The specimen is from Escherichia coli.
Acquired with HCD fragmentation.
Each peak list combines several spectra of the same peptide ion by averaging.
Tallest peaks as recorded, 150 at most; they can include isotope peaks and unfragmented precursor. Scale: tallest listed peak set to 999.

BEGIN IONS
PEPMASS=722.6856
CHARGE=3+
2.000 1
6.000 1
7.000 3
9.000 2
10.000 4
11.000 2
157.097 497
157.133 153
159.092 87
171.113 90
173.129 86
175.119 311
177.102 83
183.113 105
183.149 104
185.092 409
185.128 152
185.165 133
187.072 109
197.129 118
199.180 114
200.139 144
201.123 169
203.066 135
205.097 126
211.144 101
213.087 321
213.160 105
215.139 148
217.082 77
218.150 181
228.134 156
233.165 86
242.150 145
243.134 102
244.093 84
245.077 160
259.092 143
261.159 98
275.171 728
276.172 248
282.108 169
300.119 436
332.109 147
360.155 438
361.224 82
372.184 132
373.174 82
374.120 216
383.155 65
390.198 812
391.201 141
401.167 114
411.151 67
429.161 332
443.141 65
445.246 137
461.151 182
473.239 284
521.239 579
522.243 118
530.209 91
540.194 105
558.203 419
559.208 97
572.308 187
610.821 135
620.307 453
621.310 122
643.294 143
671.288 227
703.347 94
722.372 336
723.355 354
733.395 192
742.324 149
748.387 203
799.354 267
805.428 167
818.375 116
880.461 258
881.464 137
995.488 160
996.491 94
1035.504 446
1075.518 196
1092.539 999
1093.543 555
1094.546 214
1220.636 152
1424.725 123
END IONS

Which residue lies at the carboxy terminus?
Lysine, K.

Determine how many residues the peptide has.
20 residues.

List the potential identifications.
- PSDEELAGFKPDFIVMN(deam)GAK (confidence 99%)

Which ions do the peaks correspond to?
  157.10 a2
  157.13 internal LA-CO
  177.10 internal GF-CO
  185.09 b2
  185.13 internal LA
  185.17 internal IV-CO
  200.14 y2-H2O
  201.12 y2-NH3
  203.07 internal SD
  205.10 internal GF
  213.09 internal PD
  213.16 internal IV
  215.14 internal EL-CO
  217.08 internal DE-CO
  218.15 y2
  233.17 internal FI-CO
  242.15 internal LAG
  243.13 internal EL
  244.09 internal N(deam)GA
  245.08 internal DE
  259.09 internal EE
  261.16 internal FI
  275.17 y3
  276.17 internal FK
  282.11 b3-H2O
  300.12 b3
  332.11 internal SDE
  360.16 internal PDF
  372.18 y4-H2O
  373.17 y4-NH3
  374.12 internal DEE
  390.20 y4
  391.20 y4 iso1
  401.17 a4
  411.15 b4-H2O
  429.16 b4
  461.15 internal SDEE
  473.24 internal PDFI
  521.24 y5
  522.24 y5 iso1
  530.21 a5
  540.19 b5-H2O
  558.20 b5
  559.21 b5 iso1
  572.31 internal PDFIV
  610.82 y11++
  620.31 y6
  621.31 y6 iso1
  643.29 a6
  671.29 b6
  703.35 internal PDFIVM
  733.40 y7
  742.32 b7
  748.39 y14++
  799.35 b8
  880.46 y8
  881.46 y8 iso1
  995.49 y9
  996.49 y9 iso1
  1075.52 y10-NH3
  1092.54 y10
  1093.54 y10 iso1
  1094.55 y10 iso2
  1220.64 y11
  1424.73 y13

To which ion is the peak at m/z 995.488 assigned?
m/z 995.488 is y9: the last 9 residues (DFIVMNGAK), charge 1+.

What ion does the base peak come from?
m/z: 1092.539 | Ion: y10 | Description: the last 10 residues (PDFIVMNGAK), charge 1+

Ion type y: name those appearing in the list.
y2, y3, y4, y5, y6, y7, y8, y9, y10, y11, y13 and y14.